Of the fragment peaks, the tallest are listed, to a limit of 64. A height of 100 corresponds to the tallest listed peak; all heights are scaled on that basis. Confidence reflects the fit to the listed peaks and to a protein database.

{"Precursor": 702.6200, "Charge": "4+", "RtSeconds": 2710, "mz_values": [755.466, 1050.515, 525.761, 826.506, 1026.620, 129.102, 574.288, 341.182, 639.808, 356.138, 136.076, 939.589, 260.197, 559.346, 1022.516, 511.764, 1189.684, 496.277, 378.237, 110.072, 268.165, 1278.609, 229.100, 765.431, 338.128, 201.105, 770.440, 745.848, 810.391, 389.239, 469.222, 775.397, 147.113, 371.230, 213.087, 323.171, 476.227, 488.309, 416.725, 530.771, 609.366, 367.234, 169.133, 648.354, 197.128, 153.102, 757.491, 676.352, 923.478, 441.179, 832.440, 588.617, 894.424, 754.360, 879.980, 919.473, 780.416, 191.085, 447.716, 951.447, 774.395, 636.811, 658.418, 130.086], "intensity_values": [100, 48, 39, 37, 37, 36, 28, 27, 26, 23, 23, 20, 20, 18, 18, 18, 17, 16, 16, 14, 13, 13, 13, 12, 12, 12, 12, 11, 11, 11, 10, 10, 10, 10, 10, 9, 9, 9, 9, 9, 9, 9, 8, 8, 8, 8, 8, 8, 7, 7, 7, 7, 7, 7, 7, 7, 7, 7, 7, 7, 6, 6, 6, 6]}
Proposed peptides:
* MSHLGRPDGVPMPDKYSLAPVAVELK, confident, 99%
Modifications: none
Calculated monoisotopic mass: 2806.4510 Da
Matched intensity: 82%
From protein: Phosphoglycerate kinase 2 (PGK2, P07205)
Location: 61-86
Organism: Homo sapiens
Order not shown by the fragments: M1-H3, G5-D8, P13-D14
Interpreted peaks: 110.072 Imm-H; 129.102 y_1-H2O; 130.086 y_1-NH3; 136.076 Imm-Y; 147.113 y_1; 169.133 internal-VP-CO; 191.085 a_2; 197.128 internal-VP; 201.105 internal-PM-CO; 213.087 internal-PD; 229.100 internal-PM; 260.197 y_2; 268.165 internal-APV; 338.128 b_3-H2O; 341.182 internal-PDK; 356.138 b_3; 367.234 internal-PVAV; 371.230 y_3-H2O; 378.237 y_7 2+; 389.239 y_3; 441.179 internal-PMPD; 447.716 b_8 2+; 469.222 b_4; 476.227 b_9 2+; 488.309 y_4; 496.277 internal-PVAVE; 525.761 b_10 2+; 559.346 y_5; 574.288 b_11 2+; 639.808 b_12 2+; 658.418 y_6; 745.848 b_14 2+; 755.466 y_7; 765.431 y_14 2+; 780.416 y_22 3+; 826.506 y_8; 894.424 b_8; 939.589 y_9; 951.447 b_9; 1022.516 a_10; 1026.620 y_10; 1050.515 b_10; 1189.684 y_11; 1278.609 b_12

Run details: Sample source (organism): Homo sapiens. The method of fragmentation was HCD.